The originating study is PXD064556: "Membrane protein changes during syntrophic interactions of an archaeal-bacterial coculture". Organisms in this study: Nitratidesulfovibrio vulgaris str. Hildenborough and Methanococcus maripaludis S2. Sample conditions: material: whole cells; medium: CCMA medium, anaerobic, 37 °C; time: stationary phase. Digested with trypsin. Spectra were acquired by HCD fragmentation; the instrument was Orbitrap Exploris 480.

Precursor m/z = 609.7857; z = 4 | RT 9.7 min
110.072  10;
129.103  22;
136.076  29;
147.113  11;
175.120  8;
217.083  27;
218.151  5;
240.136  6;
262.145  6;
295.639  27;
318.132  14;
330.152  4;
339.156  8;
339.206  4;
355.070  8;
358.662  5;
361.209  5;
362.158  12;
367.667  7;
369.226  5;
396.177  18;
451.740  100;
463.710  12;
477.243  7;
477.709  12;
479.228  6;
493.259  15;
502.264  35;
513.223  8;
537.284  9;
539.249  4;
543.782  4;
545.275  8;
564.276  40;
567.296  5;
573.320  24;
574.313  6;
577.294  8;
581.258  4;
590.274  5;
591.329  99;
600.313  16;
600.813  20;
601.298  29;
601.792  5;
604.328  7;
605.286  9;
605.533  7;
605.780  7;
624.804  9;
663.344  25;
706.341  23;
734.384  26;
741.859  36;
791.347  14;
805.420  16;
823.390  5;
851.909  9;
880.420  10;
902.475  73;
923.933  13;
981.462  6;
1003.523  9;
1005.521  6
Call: HSHLDSGGYAYDQSAKDKDVDK
Probability: 0.99
Precursor mass error: +6.0 ppm | Bonds covered: 13 of 21 | From protein: Aldehyde:ferredoxin oxidoreductase, tungsten-containing, putative (DVU_0687, Q72E91) | Protein positions: 456-477 | Residues the ladder does not order: H1-H3, L4-D5, S14-D17, K18-D19, V20-D21
What each peak is: 110.072 imm H, 129.103 y1-H2O+, 136.076 imm Y, 147.113 y1+, 295.639 b5++, 330.152 b6-H2O++, 339.156 b6++, 358.662 b7-H2O++, 361.209 y3+, 362.158 b3+, 367.667 b7++, 396.177 b8++, 477.709 b9++, 513.223 b10++, 567.296 y10++, 590.274 b5+, 604.328 y5+, 605.286 precursor-H2O++++, 605.533 precursor-NH3++++, 605.780 precursor-NH3++++ iso1, 624.804 y11++, 706.341 y12++, 741.859 y13++, 791.347 b8+, 823.390 y14++, 851.909 y15++, 880.420 y16++, 923.933 y17++, 1005.521 y9+